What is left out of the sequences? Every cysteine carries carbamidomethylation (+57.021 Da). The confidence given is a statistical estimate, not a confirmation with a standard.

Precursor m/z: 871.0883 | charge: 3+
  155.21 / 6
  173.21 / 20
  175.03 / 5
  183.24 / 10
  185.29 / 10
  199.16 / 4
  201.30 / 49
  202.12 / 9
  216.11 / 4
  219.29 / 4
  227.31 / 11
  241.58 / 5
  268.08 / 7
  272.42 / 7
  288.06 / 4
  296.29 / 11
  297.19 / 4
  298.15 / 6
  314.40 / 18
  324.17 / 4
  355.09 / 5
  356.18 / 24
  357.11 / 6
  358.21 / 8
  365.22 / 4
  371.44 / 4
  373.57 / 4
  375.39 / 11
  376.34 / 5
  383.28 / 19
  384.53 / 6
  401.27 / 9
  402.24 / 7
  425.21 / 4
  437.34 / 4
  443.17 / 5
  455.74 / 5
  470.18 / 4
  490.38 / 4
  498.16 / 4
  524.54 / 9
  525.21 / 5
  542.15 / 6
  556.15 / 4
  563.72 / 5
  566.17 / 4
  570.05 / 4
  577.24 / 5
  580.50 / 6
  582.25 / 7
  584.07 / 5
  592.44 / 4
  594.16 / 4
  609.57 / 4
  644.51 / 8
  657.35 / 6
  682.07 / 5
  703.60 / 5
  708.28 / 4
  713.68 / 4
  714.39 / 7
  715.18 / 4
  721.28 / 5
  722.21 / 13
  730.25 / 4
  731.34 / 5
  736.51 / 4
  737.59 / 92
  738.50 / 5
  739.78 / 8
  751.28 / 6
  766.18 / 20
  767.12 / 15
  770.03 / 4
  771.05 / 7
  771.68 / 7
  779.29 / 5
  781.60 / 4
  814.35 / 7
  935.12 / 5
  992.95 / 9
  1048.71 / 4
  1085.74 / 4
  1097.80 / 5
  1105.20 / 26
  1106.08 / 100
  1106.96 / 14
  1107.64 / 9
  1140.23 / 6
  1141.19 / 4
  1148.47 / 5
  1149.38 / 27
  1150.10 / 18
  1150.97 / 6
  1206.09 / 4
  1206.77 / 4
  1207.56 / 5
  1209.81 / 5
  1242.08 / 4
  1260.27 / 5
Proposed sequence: EALSPEEVQSVQEHLGYHSDSLR isolated at M+1 (confidence 0.60); EALSPEEVQ[Deamidated]SVQEHLGYHSDSLR (confidence 0.25)
Deamidation and a 13C precursor both add about 1 Da.
Precursor neutral mass: 2610.243 Da (M+1 peak)
Ions assigned for the first candidate: 375.39 y3, 490.38 y4, 524.54 y9^2, 771.05 y13^2, 992.95 y17^2, 737.59 y19^3, 1149.38 y20^2, 201.30 b2, 314.40 b3, 401.27 b4, 183.24 b2-H2O, 296.29 b3-H2O, 383.28 b4-H2O, 173.21 a2

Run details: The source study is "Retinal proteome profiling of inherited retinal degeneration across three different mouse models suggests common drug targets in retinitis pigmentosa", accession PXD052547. Taxon: Mus musculus. Cleaved with trypsin. Instrument = Orbitrap Fusion Lumos; fragmentation = HCD. Fragment m/z values are accurate only to about 0.5.